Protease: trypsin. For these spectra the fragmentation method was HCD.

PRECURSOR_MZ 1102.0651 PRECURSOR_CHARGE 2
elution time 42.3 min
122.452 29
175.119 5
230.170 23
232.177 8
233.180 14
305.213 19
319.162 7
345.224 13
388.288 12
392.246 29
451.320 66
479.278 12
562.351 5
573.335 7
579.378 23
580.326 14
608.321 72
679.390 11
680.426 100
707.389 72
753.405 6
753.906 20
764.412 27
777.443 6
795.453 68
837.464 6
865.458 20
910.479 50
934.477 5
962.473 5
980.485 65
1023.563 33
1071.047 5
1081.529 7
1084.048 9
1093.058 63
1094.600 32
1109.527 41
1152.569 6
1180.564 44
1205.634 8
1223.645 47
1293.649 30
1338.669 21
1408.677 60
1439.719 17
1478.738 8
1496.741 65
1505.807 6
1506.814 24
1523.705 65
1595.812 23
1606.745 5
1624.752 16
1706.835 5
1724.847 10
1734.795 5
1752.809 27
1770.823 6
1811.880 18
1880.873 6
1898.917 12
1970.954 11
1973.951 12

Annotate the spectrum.
305.213: cleaved tag; 392.246: b1; 451.320: y1; 479.278: b2; 562.351: y2-NH3; 579.378: y2; 580.326: a3; 608.321: b3; 679.390: a4; 680.426: y3; 707.389: b4; 764.412: b5; 777.443: y4-H2O; 795.453: y4; 837.464: a6; 865.458: b6; 910.479: y5; 962.473: b7-H2O; 980.485: b7; 1023.563: y6; 1081.529: a8; 1093.058: parent-H2O++; 1094.600: y7; 1109.527: b8; 1152.569: a9; 1180.564: b9; 1205.634: y8-H2O; 1223.645: y8; 1293.649: b10; 1338.669: y9; 1408.677: b11; 1439.719: y10; 1478.738: y11-H2O; 1496.741: y11; 1523.705: b12; 1595.812: y12; 1606.745: b13-H2O; 1624.752: b13; 1706.835: y13-H2O; 1724.847: y13; 1734.795: b14-H2O; 1752.809: b14; 1811.880: y14

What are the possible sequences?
{"(tmtpro)-SSEVGTDEALDDTQK(tmtpro)": 0.99}